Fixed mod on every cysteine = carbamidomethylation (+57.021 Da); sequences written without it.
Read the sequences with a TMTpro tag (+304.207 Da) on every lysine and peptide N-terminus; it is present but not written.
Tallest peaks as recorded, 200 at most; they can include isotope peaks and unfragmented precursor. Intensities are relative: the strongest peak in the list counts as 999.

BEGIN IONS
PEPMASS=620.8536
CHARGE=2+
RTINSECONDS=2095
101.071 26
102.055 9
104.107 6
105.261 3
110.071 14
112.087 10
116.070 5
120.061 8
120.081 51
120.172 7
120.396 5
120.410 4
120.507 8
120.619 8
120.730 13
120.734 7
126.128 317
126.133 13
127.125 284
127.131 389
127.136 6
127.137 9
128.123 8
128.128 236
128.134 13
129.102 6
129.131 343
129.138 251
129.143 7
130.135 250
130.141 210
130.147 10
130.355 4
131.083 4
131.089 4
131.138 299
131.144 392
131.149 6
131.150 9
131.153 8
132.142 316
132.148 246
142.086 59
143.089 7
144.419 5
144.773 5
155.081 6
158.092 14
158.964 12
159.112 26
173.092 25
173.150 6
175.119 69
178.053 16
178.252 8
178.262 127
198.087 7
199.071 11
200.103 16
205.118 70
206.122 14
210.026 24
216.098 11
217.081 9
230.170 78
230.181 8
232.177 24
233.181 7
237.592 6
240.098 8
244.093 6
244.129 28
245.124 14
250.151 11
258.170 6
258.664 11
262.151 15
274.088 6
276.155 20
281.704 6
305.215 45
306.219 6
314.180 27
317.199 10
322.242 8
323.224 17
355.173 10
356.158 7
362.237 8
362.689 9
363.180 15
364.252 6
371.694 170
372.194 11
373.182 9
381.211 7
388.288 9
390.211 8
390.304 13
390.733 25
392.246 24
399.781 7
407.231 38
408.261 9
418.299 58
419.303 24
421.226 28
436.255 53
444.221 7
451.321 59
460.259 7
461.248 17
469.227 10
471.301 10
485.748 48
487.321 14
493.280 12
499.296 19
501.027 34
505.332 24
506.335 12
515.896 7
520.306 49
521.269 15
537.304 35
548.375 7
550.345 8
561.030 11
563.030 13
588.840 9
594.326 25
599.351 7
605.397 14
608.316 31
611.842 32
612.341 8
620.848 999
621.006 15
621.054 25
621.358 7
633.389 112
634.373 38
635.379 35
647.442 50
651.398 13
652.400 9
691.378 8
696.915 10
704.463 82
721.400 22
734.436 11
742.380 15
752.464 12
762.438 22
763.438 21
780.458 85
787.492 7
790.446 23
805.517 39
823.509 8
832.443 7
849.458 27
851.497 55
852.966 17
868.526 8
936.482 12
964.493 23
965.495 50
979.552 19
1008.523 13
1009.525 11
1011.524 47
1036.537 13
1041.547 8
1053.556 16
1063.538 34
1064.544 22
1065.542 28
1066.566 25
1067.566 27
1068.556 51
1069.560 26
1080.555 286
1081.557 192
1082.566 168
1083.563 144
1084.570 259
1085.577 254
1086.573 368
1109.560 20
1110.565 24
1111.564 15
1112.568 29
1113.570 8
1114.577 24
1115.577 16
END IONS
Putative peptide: SQLFAQSR [0.99]
Precursor error: +2.4 ppm | Backbone bonds with an ion: 7 of 7 | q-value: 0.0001 | Protein match: Acyl-CoA dehydrogenase family member 11 (Acad11, Q80XL6) | Protein positions: 369-376 | Protein's organism: Mus musculus | Measured neutral mass: 1239.693 Da | Order taken from the database: none
Annotation:
imm(Q) 101.071
imm(R-NH3) 112.087
imm(F) 120.081
reporter ion 126.128
reporter ion 126.133
reporter ion 127.125
reporter ion 127.131
reporter ion 127.136
reporter ion 127.137
reporter ion 128.123
reporter ion 128.128
reporter ion 128.134
reporter ion 129.131
reporter ion 129.138
reporter ion 129.143
reporter ion 130.135
reporter ion 130.141
reporter ion 130.147
reporter ion 131.138
reporter ion 131.144
reporter ion 131.149
reporter ion 131.150
reporter ion 132.142
reporter ion 132.148
y1-NH3 158.092
y1 175.119
y2-NH3 245.124
y2 262.151
tag ion 305.215
tag ion isotope 306.219
a1 364.252
y3-NH3 373.182
y3 390.211
b1 392.246
y4-NH3 444.221
y4 461.248
b2 520.306
a3 605.397
y5 608.316
p-H2O^2 611.842
p-H2O^2 isotope 612.341
p^2 620.848
b3 633.389
y6 721.400
a4 752.464
b4 780.458
y7 849.458
b5 851.497
b6 979.552

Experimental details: Biological source: Mus musculus. The sample: material: heart. Protease used: trypsin. Data were collected with HCD fragmentation on Orbitrap Fusion Lumos.